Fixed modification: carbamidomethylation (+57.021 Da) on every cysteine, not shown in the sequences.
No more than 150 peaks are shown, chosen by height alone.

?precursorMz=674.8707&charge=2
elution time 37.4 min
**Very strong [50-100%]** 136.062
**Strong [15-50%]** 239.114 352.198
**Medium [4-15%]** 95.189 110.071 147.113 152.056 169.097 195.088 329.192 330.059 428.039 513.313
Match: THLVAQADALPGR
ID confidence: probable, 90%
Monoisotopic mass: 1347.7259 Da; Mass error: +0.7 ppm; Matched intensity: 29%; Bonds covered: 4 of 12; Protein match: Peptide methionine sulfoxide reductase MsrA (msrA, W9BQF2); Neutral mass: 1347.727 Da; Order taken from the database: T1-H2, V4-D8, A9-L10, P11-R13
Annotated peaks:
y3	329.192
y5	513.313
b2	239.114
b3	352.198
immonium H	110.071

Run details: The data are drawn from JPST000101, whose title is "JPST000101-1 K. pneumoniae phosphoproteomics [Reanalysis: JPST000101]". Sampled organism(s): Klebsiella pneumoniae. Conditions of this sample: extract: phosphopeptide enrichment. Protease: trypsin. Instrument: TripleTOF 5600.